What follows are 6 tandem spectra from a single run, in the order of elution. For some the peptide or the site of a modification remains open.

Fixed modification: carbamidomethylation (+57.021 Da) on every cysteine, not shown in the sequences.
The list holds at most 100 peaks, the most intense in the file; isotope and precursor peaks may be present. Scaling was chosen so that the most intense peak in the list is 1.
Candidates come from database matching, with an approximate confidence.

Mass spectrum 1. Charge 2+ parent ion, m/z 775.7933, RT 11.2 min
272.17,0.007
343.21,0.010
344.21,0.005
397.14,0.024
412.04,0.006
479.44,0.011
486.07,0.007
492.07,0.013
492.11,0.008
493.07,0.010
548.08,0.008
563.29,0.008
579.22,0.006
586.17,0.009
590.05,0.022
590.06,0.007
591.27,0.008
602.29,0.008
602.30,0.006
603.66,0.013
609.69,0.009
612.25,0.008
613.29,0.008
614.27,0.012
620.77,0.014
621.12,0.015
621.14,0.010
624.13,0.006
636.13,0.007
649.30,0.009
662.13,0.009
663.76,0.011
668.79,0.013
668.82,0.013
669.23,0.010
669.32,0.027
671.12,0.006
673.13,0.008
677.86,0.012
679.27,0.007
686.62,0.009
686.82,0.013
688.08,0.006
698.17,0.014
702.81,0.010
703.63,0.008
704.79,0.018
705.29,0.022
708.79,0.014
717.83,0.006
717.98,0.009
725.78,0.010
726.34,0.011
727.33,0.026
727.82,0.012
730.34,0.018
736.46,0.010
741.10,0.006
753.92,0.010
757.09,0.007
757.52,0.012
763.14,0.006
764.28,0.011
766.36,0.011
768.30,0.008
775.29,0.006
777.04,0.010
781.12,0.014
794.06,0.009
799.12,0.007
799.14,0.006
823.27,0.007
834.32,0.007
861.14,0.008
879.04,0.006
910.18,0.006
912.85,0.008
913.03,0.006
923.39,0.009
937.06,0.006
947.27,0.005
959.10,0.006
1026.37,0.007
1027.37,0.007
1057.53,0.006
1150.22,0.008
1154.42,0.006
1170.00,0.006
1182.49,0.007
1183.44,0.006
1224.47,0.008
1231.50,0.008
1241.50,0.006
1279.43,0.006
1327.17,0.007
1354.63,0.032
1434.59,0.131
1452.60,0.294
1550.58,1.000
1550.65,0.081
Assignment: KTS(ph)QS(ph)EEEEAPR (25%) / KT(ph)SQS(ph)EEEEAPR (25%) / KT(ph)S(ph)QSEEEEAPR (10%)
The peaks do not settle the modification site.
Measured neutral mass: 1549.572 Da
Fragment matches, taking the likeliest candidate: 272.17 y2, 343.21 y3, 730.34 y6, 1026.37 y8, 1154.42 y9, 397.14 b3, 1279.43 b10, 1550.58 prec, 1027.37 y8 M+1

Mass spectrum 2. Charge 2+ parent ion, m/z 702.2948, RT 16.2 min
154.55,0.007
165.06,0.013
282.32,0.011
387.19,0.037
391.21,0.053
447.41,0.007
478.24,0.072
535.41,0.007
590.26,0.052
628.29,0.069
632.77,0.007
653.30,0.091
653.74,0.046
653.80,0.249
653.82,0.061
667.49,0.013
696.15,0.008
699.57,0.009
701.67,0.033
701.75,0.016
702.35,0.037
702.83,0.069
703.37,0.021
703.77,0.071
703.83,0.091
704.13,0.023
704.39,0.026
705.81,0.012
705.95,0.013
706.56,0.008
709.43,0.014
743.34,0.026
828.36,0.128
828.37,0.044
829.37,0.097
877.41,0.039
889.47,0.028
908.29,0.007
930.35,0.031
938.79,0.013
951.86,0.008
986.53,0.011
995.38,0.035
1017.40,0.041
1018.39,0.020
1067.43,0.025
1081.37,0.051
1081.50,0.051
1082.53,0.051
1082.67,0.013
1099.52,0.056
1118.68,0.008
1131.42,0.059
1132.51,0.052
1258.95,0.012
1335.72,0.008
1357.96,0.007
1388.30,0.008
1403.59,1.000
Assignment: S(ph)HIASPSPCPDR (65%) / SHIAS(ph)PSPCPDR (25%)
The peaks do not settle the modification site.
Measured neutral mass: 1402.575 Da
Fragment matches, taking the likeliest candidate: 387.19 y3, 828.36 y7, 1099.52 y10, 1017.40 b9, 1081.50 y10-H2O, 391.21 b4-H3PO4, 478.24 b5-H3PO4, 653.30 prec-H3PO4(2+), 829.37 y7 M+1

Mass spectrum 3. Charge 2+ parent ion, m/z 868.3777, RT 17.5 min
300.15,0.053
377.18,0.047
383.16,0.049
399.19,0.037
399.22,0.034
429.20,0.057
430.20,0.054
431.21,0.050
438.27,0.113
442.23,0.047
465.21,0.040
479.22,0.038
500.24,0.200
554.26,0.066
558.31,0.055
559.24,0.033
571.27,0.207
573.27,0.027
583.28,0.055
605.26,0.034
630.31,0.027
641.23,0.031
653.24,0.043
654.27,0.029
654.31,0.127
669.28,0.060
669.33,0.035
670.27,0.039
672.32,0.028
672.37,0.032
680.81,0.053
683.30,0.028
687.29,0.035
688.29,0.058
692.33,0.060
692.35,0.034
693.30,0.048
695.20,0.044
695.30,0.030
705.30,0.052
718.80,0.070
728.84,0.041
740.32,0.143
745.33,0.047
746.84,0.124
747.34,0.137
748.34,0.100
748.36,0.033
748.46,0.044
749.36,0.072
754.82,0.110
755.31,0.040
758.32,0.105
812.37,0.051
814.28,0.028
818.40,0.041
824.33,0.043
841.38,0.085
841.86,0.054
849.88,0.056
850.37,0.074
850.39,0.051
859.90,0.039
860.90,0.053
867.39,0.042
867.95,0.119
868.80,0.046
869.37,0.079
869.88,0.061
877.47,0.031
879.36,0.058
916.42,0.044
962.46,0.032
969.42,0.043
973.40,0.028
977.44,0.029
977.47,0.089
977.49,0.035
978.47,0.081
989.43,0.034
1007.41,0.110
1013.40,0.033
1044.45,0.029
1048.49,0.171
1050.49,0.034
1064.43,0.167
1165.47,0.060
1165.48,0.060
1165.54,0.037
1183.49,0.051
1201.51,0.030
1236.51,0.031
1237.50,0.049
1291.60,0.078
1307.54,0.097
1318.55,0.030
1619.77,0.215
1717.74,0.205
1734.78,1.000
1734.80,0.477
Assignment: EVAEAATGEDASS(ph)PPPK (95%)
PTMs: phosphorylation on S13; Measured neutral mass: 1734.741 Da
Fragment matches: 438.27 y4, 605.26 y5, 1007.41 y9, 1064.43 y10, 1165.48 y11, 1236.51 y12, 1307.54 y13, 654.27 y13(2+), 718.80 y14(2+), 300.15 b3, 429.20 b4, 500.24 b5, 571.27 b6, 672.32 b7, 973.40 b10, 1044.45 b11, 745.33 y7-H2O, 654.31 b7-H2O

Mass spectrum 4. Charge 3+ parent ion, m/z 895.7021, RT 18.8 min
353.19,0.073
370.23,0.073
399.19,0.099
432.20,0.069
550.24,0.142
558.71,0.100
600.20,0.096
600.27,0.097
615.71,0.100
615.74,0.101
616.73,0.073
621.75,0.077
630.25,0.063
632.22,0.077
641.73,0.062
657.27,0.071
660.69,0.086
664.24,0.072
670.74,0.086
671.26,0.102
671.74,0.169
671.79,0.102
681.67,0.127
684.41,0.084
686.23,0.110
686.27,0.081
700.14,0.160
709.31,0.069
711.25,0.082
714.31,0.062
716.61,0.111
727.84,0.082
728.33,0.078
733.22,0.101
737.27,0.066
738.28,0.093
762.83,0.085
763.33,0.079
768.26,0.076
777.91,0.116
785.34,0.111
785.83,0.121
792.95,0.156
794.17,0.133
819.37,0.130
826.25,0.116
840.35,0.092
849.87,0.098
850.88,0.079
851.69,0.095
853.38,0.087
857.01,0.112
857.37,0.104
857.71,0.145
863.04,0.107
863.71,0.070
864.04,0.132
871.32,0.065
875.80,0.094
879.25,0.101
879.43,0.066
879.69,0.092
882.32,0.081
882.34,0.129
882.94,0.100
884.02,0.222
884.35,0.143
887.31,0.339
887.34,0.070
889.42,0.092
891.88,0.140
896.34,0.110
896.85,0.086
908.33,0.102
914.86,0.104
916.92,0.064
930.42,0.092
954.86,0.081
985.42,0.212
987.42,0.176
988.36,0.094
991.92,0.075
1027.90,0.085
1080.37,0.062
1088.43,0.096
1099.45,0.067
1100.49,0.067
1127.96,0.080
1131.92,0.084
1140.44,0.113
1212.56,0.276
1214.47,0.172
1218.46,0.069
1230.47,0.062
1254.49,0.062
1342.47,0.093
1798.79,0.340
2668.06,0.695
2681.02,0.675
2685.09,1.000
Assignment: QLQEDQENNLQDNQTSNSS(ph)PCR (70%) / QLQEDQENNLQDNQTSNS(ph)SPCR (20%)
The peaks do not settle the modification site.
Measured neutral mass: 2684.084 Da
Fragment matches, taking the likeliest candidate: 432.20 y3, 686.23 y5, 887.31 y7, 988.36 y8, 558.71 y9(2+), 1230.47 y10, 615.74 y10(2+), 737.27 y12(2+), 985.42 b8, 1099.45 b9, 1212.56 b10, 1798.79 b15, 664.24 y11-H2O(2+), 987.42 y17-H3PO4(2+), 1027.90 y17-NH3(2+), 853.38 b7-H2O, 863.04 prec-H3PO4(3+), 2685.09 prec

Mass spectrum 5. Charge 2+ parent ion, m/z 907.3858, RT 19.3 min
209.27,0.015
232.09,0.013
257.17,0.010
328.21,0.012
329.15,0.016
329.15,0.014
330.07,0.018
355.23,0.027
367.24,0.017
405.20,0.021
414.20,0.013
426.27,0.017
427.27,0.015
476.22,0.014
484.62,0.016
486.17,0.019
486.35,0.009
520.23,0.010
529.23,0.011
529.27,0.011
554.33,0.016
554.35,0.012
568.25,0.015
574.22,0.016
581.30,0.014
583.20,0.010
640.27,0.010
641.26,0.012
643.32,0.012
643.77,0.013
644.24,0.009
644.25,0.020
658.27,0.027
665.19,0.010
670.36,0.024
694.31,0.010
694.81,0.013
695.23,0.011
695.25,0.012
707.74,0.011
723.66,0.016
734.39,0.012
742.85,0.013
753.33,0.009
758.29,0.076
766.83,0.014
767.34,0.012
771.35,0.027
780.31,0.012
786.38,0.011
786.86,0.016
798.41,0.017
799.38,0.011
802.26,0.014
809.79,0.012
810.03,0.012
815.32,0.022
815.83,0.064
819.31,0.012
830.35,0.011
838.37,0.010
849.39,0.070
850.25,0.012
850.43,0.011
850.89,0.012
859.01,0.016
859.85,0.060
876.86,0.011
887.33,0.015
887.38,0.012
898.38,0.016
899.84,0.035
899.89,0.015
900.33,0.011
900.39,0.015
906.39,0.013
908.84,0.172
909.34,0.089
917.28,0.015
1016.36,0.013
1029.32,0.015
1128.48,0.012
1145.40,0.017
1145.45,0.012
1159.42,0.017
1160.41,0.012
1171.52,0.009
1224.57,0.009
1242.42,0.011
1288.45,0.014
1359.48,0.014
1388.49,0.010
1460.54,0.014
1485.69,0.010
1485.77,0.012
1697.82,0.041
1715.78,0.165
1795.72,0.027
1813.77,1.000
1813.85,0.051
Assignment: LAAVAQDEEENASRSS(ph)G (45%) / LAAVAQDEEENASRS(ph)SG (40%)
The peaks do not settle the modification site.
Measured neutral mass: 1812.757 Da
Fragment matches, taking the likeliest candidate: 330.07 y3, 486.17 y4, 644.25 y6, 758.29 y7, 887.33 y8, 1016.36 y9, 1145.40 y10, 1388.49 y12, 815.32 y15(2+), 355.23 b4, 426.27 b5, 554.33 b6, 798.41 b8, 742.85 b14(2+), 786.38 b15(2+), 232.09 y3-H3PO4, 1242.42 y11-H2O, 898.38 prec-H2O(2+), 1813.77 prec

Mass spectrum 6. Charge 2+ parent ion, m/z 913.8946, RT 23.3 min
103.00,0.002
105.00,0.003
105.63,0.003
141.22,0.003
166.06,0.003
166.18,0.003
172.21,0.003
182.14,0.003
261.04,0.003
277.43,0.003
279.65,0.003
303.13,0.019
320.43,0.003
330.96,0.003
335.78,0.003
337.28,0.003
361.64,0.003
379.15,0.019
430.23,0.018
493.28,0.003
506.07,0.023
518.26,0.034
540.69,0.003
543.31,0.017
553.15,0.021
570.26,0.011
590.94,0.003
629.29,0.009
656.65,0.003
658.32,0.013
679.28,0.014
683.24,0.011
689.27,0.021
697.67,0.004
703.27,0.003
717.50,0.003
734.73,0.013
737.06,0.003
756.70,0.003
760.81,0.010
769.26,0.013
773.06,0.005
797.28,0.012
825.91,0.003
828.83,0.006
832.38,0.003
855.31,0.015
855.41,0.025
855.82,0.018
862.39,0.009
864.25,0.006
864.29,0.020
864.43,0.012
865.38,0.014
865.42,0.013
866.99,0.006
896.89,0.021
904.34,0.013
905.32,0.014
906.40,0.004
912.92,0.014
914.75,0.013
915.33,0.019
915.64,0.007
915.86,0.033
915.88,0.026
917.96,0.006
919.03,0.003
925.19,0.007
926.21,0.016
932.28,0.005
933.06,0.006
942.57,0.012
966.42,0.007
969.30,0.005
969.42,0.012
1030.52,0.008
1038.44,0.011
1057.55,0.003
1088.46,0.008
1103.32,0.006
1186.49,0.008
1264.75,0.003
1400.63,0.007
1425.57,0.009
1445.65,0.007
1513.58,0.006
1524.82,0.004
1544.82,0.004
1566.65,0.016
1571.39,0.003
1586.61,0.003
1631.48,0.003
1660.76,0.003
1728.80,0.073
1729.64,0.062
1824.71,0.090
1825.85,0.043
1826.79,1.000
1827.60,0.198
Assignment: S(ph)ETRENGVTDDLDAPK (65%) / SET(ph)RENGVTDDLDAPK (25%)
The peaks do not settle the modification site.
Measured neutral mass: 1825.775 Da
Fragment matches, taking the likeliest candidate: 430.23 y4, 543.31 y5, 1030.52 y10, 683.24 b5, 797.28 b6, 855.41 b8-H3PO4, 1186.49 b11-H3PO4, 1826.79 prec

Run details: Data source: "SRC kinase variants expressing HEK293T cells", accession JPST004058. organism=Homo sapiens. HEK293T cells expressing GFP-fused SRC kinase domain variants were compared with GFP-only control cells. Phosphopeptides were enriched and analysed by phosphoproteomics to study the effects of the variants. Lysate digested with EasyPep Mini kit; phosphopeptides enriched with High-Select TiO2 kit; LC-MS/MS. Sample conditions: strain: HEK293T; material: cell lysate; extract: TiO2 phosphopeptide enrichment; genotype: GFP only (control). The peptides come from proteins digested with trypsin.